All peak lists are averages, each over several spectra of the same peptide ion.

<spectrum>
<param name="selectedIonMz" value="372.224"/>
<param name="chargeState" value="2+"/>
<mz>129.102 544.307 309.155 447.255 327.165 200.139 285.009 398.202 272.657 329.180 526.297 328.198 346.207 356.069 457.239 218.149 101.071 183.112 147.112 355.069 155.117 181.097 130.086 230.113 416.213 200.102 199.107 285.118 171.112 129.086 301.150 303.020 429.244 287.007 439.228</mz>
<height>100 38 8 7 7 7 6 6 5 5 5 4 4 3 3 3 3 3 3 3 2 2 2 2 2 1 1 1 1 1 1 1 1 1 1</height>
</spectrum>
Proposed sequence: AKPTQAK, probability 0.99
Chemical formula: C32H58N10O10
Matched intensity: 87%
From protein: Large ribosomal subunit protein uL1 (rplA, P0A7L0)
Order not shown by the fragments: A1-K2
Identified fragments:
- 101.071: imm(Q)
- 129.102: y1-H2O
- 130.086: y1-NH3
- 147.112: y1
- 183.112: b2-NH3
- 200.139: b2
- 218.149: y2
- 272.657: y5++
- 301.150: internal TQA
- 309.155: internal PTQ-H2O
- 327.165: internal PTQ
- 328.198: y3-H2O
- 329.180: y3-NH3
- 346.207: y3
- 398.202: internal PTQA
- 429.244: y4-H2O
- 447.255: y4
- 526.297: b5
- 544.307: y5

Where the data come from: Source species: Escherichia coli. Fragmentation was carried out by HCD.